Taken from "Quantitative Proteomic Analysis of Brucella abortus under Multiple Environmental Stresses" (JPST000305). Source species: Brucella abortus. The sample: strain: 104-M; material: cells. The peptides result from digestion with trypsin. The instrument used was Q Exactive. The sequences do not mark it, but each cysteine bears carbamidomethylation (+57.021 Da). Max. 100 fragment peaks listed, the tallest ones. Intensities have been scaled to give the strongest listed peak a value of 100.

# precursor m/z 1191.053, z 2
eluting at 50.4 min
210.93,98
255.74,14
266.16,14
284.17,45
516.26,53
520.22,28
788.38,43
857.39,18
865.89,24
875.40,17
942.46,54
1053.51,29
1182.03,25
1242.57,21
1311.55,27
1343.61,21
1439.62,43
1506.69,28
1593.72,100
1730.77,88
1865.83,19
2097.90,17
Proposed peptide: GFMTTIHSYTGDQPTLDTMHK (0.90)
PTMs: none; Elemental formula: C103H157N27O34S2; Monoisotopic mass: 2380.0828 Da; Bond coverage: 9 of 20; Source protein: Glyceraldehyde-3-phosphate dehydrogenase (gap, Q57BF2); Protein's organism: Brucella abortus; Measured neutral mass: 2380.091 Da
Labelled peaks:
266.16	y2-H2O+
284.17	y2+
516.26	y4+
520.22	b5-H2O+
788.38	b7+
857.39	b8-H2O+
865.89	y15++
875.40	b8+
942.46	y8+
1053.51	y9-NH3+
1182.03	precursor-H2O++
1242.57	y11+
1311.55	b12+
1343.61	y12+
1439.62	b13+
1506.69	y13+
1593.72	y14+
1730.77	y15+
1865.83	b17+
2097.90	b19+